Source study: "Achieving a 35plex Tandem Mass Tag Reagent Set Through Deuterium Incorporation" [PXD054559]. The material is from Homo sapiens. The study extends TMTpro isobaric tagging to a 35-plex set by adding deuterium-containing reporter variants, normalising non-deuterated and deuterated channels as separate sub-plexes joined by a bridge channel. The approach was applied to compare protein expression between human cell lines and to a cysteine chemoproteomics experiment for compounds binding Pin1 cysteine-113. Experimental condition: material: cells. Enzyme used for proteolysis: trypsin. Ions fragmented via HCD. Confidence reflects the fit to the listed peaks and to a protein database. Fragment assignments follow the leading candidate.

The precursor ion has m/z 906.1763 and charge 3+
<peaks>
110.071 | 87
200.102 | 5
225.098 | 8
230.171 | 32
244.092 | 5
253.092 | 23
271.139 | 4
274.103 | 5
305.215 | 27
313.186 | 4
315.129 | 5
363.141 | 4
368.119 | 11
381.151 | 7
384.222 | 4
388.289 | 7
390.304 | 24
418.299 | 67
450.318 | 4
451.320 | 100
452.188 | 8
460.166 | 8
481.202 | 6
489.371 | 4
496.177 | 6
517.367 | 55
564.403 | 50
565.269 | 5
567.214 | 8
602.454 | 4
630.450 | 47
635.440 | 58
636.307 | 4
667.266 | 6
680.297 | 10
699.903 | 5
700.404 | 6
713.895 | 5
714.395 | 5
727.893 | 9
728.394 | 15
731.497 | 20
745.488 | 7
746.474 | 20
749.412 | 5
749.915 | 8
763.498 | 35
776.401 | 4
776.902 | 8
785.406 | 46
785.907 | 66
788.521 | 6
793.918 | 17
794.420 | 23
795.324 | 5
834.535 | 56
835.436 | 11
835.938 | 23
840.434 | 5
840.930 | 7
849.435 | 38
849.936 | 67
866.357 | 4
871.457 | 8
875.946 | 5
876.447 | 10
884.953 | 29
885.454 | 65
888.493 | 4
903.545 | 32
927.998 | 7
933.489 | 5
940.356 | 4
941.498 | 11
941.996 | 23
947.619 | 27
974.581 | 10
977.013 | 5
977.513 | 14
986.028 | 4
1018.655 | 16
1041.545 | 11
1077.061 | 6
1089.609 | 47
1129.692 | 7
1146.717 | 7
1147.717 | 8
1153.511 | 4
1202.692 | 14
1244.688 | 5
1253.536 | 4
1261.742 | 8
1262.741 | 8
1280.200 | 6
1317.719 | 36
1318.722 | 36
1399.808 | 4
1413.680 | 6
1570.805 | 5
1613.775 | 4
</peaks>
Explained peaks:
mz,ion
110.071,imm H
200.102,int(QA)
225.098,int(DH-CO)
244.092,int(DQ)
253.092,int(DH)
271.139,int(AQA)
274.103,int(TGD)
305.215,whole tag
313.186,int(QAL)
315.129,int(DQA)
368.119,int(DHD)
381.151,int(HDQ)
384.222,int(QALA)
390.304,a1
418.299,b1
451.320,y1
452.188,int(HDQA)
481.202,int(DIDH)
489.371,a2
496.177,int(DHDQ)
517.367,b2
564.403,y2
602.454,a3
630.450,b3
635.440,y3
699.903,y10^2
700.404,y10^2 iso1
727.893,b11^2
728.394,b11^2 iso1
731.497,b4
745.488,y4-H2O
746.474,y4-NH3
763.498,y4
776.401,b12-H2O^2
776.902,b12-H2O^2 iso1
785.406,b12^2
785.907,b12^2 iso1
788.521,b5
834.535,y5
840.434,b13-H2O^2
840.930,b13-NH3^2
849.435,b13^2
849.936,b13^2 iso1
875.946,b14-H2O^2
876.447,b14-NH3^2
884.953,b14^2
885.454,b14^2 iso1
903.545,b6
941.498,b15^2
941.996,b15^2 iso1
947.619,y6
974.581,b7
977.013,b16^2
977.513,b16^2 iso1
1018.655,y7
1089.609,b8
1129.692,y8-NH3
1146.717,y8
1147.717,y8 iso1
1202.692,b9
1261.742,y9
1262.741,y9 iso1
1317.719,b10
1318.722,b10 iso1
ID: [TMTpro]-IVITGDADIDHDQALAQAIK[TMTpro] with an M+1 precursor
Reliability: 90%
Theoretical neutral mass: 2714.5100 Da | Bonds covered: 19 of 19 | Neutral mass: 2715.507 Da (M+1 peak) | Residues the ladder does not order: none